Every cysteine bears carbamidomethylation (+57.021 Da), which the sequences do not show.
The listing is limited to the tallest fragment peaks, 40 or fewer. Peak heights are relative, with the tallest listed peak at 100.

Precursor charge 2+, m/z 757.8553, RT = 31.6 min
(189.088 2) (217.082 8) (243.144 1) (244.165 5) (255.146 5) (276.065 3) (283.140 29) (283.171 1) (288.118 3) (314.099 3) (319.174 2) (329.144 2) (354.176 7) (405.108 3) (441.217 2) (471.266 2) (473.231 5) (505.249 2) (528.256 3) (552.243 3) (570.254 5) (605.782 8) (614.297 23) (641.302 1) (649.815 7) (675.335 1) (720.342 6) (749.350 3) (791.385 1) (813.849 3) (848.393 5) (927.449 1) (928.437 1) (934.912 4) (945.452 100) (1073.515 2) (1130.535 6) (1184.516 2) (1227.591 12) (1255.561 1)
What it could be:
1. SQ(deam)APGQPGASQWGSR 0.99
Calculated monoisotopic mass: 1513.6910 Da | Error: +3.4 ppm | Matched intensity: 86% | Backbone bonds with an ion: 10 of 14 | Source protein: DAZ-associated protein 1 (DAZAP1, Q96EP5) | Protein's organism: Homo sapiens | Neutral mass: 1513.696 Da
What each peak is: [(189.088, "a2"), (217.082, "b2"), (283.140, "int. PGQ"), (288.118, "b3"), (319.174, "y3"), (354.176, "int. APGQ"), (473.231, "y9^2+"), (505.249, "y4"), (528.256, "y10-18^2+"), (552.243, "b6-18"), (570.254, "b6"), (605.782, "y12-17^2+"), (614.297, "y12^2+"), (641.302, "y13-17^2+"), (649.815, "y13^2+"), (720.342, "y6"), (749.350, "prec-17^2+"), (791.385, "y7"), (848.393, "y8"), (927.449, "y9-18"), (928.437, "y9-17"), (945.452, "y9"), (1073.515, "y10"), (1130.535, "y11"), (1227.591, "y12")]

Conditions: The sample derives from Homo sapiens. Experimental condition: run type: fraction series; material: cell lysate tryptic digest; method: 2D SCX-RP UHPLC-MS/MS, short gradients; fraction: SCX 20 mM salt step. Digestion enzyme: trypsin. Acquired with HCD fragmentation.